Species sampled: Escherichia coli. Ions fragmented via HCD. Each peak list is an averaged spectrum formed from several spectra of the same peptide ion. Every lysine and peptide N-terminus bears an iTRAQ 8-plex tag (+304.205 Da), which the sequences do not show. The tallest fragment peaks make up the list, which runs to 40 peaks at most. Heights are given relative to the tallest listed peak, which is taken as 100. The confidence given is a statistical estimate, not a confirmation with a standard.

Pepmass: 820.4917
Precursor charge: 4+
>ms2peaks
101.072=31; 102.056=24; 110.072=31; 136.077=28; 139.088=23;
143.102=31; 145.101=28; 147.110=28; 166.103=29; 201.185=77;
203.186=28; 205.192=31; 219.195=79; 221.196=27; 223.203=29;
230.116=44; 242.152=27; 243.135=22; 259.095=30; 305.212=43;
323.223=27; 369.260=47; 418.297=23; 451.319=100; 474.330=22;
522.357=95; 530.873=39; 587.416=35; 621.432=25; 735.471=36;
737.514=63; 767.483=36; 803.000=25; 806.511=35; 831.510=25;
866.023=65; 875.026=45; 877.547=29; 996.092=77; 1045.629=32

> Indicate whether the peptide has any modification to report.
Yes. To report: deamidation on N9.

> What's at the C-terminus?
Lysine, written K.

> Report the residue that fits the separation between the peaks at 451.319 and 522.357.
Peak-to-peak difference 71.038; matches alanine (A), residue mass 71.037.

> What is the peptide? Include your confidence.
KPLIISGTN[+0.9840]AGSLEVIQAAANVAK
P(correct): 0.99

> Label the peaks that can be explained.
101.072	imm(Q)
102.056	imm(E)
242.152	internal IQ
243.135	internal LE
305.212	intact tag
369.260	b1 2+
451.319	y1
474.330	b3 2+
522.357	y2
530.873	b4 2+
587.416	b5 2+
621.432	y3
735.471	y4
737.514	b1
767.483	b9 2+
803.000	b10 2+
806.511	y5
831.510	b11 2+
866.023	b12-H2O 2+
875.026	b12 2+
877.547	y6
996.092	b14 2+
1045.629	b15 2+

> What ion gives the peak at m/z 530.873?
Identity of m/z 530.873: b4 2+ - the first 4 residues (KPLI), charge 2+.

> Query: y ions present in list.
y1, y2, y3, y4, y5 and y6.

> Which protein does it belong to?
NADH-quinone oxidoreductase subunit G (nuoG, P33602), residues 495 to 518.